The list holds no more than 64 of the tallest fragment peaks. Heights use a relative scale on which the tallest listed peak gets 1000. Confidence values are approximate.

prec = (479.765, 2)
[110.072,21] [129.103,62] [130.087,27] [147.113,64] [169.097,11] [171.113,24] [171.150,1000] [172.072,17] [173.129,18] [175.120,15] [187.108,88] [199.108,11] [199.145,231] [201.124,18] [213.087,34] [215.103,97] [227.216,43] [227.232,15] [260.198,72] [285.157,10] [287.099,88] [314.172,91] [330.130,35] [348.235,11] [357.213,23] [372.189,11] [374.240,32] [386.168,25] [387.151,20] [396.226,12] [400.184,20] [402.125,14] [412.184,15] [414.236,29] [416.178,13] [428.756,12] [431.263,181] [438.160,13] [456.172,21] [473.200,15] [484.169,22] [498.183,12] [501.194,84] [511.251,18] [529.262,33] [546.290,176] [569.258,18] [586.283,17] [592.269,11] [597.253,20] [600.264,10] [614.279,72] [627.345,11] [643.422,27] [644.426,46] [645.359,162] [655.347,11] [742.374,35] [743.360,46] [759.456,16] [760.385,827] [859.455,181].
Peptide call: VVDVDGNLK (confident)
Modified residues: none
Theoretical neutral mass: 957.5131 Da
Bond coverage: 8 of 8
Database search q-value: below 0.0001
From protein: Leucine-rich repeat-containing protein 47 (lrrc47, A8WFY2)
Species: Danio rerio
Observed mass: 957.515 Da
Explained peaks: y1-H2O 129.103, y1-NH3 130.087, y1 147.113, a2 171.150, int GN 172.072, int VD-CO 187.108, b2 199.145, int VD 215.103, y2 260.198, int GNL 285.157, int DGN 287.099, b3 314.172, int DVD 330.130, y3-NH3 357.213, y3 374.240, int VDGN 386.168, int DVDG 387.151, int DGNL 400.184, y4-NH3 414.236, y4 431.263, y5-NH3 529.262, y5 546.290, y6-H2O 627.345, y6 645.359, y7-H2O 742.374, y7-NH3 743.360, y7 760.385, y8 859.455

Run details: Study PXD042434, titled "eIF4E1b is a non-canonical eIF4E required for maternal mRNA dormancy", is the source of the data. The sample was prepared from Danio rerio. Protein digestion was performed with trypsin. Ions fragmented via HCD.